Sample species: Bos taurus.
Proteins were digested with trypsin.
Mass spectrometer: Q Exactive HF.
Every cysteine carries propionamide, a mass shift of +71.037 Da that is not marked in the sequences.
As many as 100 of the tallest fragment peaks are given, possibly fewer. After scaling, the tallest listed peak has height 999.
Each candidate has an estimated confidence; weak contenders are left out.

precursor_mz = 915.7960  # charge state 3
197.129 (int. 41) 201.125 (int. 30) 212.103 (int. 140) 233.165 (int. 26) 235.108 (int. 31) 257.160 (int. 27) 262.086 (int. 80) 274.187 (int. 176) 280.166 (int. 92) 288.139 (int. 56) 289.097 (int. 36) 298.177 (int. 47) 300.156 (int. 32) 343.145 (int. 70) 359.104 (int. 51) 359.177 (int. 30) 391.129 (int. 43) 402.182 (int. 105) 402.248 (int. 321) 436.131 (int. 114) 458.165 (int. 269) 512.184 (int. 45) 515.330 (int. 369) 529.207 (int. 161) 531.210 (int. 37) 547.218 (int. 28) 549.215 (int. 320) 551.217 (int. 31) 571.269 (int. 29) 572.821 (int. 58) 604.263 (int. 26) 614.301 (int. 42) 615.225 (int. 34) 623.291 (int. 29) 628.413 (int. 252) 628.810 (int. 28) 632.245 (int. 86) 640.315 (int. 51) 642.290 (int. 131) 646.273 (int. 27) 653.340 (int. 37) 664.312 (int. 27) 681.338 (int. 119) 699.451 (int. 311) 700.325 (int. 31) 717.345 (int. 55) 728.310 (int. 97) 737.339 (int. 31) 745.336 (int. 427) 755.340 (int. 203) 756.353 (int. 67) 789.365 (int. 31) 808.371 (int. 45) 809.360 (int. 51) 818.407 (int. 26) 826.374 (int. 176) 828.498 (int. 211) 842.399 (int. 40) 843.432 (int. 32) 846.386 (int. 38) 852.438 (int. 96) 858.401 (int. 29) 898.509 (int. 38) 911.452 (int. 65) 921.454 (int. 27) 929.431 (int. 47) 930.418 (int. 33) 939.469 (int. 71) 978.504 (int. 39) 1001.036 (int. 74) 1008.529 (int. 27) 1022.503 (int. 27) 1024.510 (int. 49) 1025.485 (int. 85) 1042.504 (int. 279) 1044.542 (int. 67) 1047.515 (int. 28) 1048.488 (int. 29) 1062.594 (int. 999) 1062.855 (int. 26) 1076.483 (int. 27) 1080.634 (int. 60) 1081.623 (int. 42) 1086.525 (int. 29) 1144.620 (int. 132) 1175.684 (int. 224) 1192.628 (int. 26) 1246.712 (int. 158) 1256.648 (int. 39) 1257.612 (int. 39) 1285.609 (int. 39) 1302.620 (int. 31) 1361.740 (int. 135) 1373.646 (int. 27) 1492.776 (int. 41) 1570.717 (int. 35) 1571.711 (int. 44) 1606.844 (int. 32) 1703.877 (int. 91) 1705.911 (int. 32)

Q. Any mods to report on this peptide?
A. Yes. Reportable: oxidation on M4.

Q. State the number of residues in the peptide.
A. Length: 24 residues.

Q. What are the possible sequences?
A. ICNM[Oxidation]PVPSLPNMDAIFSEALLQVR
Confidence: 99%

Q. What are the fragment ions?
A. 197.129 is internal PV; 201.125 is internal SL; 212.103 is internal PN; 235.108 is internal FS; 257.160 is y2-NH3; 262.086 is internal NM[Oxidation]; 274.187 is y2; 280.166 is internal PSL-H2O; 288.139 is b2; 289.097 is internal CN; 298.177 is internal PSL; 300.156 is internal DAI; 343.145 is internal PNM; 402.182 is b3; 402.248 is y3; 436.131 is internal CNM[Oxidation]; 515.330 is y4; 529.207 is internal PNMDA; 531.210 is b4-H2O; 549.215 is b4; 628.413 is y5; 640.315 is internal PSLPNM; 642.290 is internal PNMDAI; 646.273 is b5; 681.338 is b6-CH4SO; 699.451 is y6; 717.345 is a6; 728.310 is b6-NH3; 745.336 is b6; 828.498 is y7; 842.399 is b7; 843.432 is y15-H2O^2; 852.438 is y15^2; 898.509 is y8-NH3; 929.431 is b8; 978.504 is b9-CH4SO; 1001.036 is y18^2; 1024.510 is b9-H2O; 1025.485 is b9-NH3; 1042.504 is b9; 1062.594 is y9; 1175.684 is y10; 1246.712 is y11; 1361.740 is y12; 1492.776 is y13; 1570.717 is b14; 1571.711 is b14 iso1; 1606.844 is y14; 1703.877 is y15

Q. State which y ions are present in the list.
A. y2, y3, y4, y5, y6, y7, y9, y10, y11, y12, y13, y14, y15 and y18.

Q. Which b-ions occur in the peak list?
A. b2, b3, b4, b5, b6, b7, b8, b9 and b14.